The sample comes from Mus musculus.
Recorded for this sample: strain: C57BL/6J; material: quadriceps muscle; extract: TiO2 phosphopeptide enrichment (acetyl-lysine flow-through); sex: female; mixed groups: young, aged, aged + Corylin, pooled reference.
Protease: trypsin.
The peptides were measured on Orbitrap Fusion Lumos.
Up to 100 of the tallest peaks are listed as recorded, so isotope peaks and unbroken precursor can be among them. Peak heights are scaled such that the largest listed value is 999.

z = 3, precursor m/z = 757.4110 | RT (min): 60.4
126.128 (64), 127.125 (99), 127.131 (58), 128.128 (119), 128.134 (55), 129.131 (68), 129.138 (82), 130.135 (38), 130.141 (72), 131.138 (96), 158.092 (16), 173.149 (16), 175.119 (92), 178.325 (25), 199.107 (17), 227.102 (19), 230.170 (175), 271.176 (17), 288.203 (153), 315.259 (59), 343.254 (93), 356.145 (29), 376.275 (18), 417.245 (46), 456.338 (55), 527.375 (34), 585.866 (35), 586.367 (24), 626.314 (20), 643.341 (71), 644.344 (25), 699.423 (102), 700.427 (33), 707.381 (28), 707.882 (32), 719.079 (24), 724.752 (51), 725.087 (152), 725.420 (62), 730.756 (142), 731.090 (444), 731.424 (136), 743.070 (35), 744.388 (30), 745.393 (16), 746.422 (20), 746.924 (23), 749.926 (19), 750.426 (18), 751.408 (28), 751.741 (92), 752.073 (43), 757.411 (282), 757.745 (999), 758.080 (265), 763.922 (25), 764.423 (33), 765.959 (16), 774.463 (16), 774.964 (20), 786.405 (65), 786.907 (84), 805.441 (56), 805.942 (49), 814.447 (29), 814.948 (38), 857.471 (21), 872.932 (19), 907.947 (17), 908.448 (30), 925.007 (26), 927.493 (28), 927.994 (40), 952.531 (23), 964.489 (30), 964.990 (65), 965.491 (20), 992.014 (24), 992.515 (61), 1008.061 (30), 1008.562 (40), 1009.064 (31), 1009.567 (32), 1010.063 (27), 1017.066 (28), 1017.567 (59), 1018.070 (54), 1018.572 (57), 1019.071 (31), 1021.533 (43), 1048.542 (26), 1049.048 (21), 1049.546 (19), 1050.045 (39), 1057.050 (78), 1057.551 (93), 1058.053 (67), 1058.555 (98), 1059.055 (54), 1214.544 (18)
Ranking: {"(+229.16)-ILAGDK(+229.16)NY(+79.97)ITPEELR": 0.99}
Theoretical neutral mass: 2269.2125 Da | Precursor error: -0.6 ppm | Intensity explained: 47% | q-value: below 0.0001 | Protein: Alpha-actinin-3 (Actn3, O88990) | Neutral mass: 2269.211 Da | Stretches of unproven order: G4-D5, P11-E12
Labelled peaks: 126.128 (reporter), 127.125 (reporter), 127.131 (reporter), 128.128 (reporter), 128.134 (reporter), 129.131 (reporter), 129.138 (reporter), 130.135 (reporter), 130.141 (reporter), 131.138 (reporter), 158.092 (y1-NH3), 175.119 (y1), 230.170 (whole tag), 271.176 (y2-NH3), 288.203 (y2), 315.259 (a1), 343.254 (b1), 356.145 (PEE internal), 417.245 (y3), 456.338 (b2), 527.375 (b3), 585.866 (b7++), 586.367 (b7++ M+1), 626.314 (y5-NH3), 643.341 (y5), 644.344 (y5 M+1), 699.423 (b5), 700.427 (b5 M+1), 707.381 (b8++), 707.882 (b8++ M+1), 724.752 (p-H3PO4+++), 744.388 (y6), 745.393 (y6 M+1), 751.408 (p-H2O+++), 751.741 (p-NH3+++), 752.073 (p-NH3+++ M+1), 757.411 (p+++), 763.922 (b9++), 764.423 (b9++ M+1), 786.405 (y10++), 786.907 (y10++ M+1), 805.441 (b10-H2O++), 805.942 (b10-H2O++ M+1), 814.447 (b10++), 814.948 (b10++ M+1), 857.471 (y7), 907.947 (y13++), 908.448 (y13++ M+1), 927.493 (b12++), 927.994 (b12++ M+1), 964.489 (y14++), 964.990 (y14++ M+1), 965.491 (y14++ M+2), 992.014 (b13++), 1214.544 (y9)